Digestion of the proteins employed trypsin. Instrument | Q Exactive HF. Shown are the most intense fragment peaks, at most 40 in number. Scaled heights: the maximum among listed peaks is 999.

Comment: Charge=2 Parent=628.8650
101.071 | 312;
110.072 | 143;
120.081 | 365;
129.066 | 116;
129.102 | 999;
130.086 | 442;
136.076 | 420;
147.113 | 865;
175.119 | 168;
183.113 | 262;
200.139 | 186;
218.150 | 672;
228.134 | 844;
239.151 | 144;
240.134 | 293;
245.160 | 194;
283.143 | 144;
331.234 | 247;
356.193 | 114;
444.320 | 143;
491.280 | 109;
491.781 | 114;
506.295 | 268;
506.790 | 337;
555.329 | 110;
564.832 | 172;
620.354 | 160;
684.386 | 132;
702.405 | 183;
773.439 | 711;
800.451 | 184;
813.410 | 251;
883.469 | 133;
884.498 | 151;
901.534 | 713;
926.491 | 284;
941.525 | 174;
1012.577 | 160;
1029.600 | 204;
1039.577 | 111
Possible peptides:
- GAVQKAEEILAK (confident, 99%)
Chemical formula: C55H97N15O18
Calculated monoisotopic mass: 1255.7136 Da
Matched intensity: 73%
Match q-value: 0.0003
Residues the ladder does not order: G1-A2
Matched peaks:
101.071 | 312 = a2+;
110.072 | 143 = unassigned;
120.081 | 365 = unassigned;
129.066 | 116 = b2+;
129.102 | 999 = y1-H2O+;
130.086 | 442 = y1-NH3+;
136.076 | 420 = unassigned;
147.113 | 865 = y1+;
175.119 | 168 = unassigned;
183.113 | 262 = unassigned;
200.139 | 186 = a3+;
218.150 | 672 = y2+;
228.134 | 844 = b3+;
239.151 | 144 = unassigned;
240.134 | 293 = unassigned;
245.160 | 194 = unassigned;
283.143 | 144 = unassigned;
331.234 | 247 = y3+;
356.193 | 114 = b4+;
444.320 | 143 = y4+;
491.280 | 109 = unassigned;
491.781 | 114 = unassigned;
506.295 | 268 = y9-H2O++;
506.790 | 337 = y9-NH3++;
555.329 | 110 = b6+;
564.832 | 172 = y10++;
620.354 | 160 = parent-NH3++;
684.386 | 132 = y6-H2O+;
702.405 | 183 = y6+;
773.439 | 711 = y7+;
800.451 | 184 = unassigned;
813.410 | 251 = b8+;
883.469 | 133 = unassigned;
884.498 | 151 = unassigned;
901.534 | 713 = y8+;
926.491 | 284 = b9+;
941.525 | 174 = unassigned;
1012.577 | 160 = unassigned;
1029.600 | 204 = y9+;
1039.577 | 111 = b10+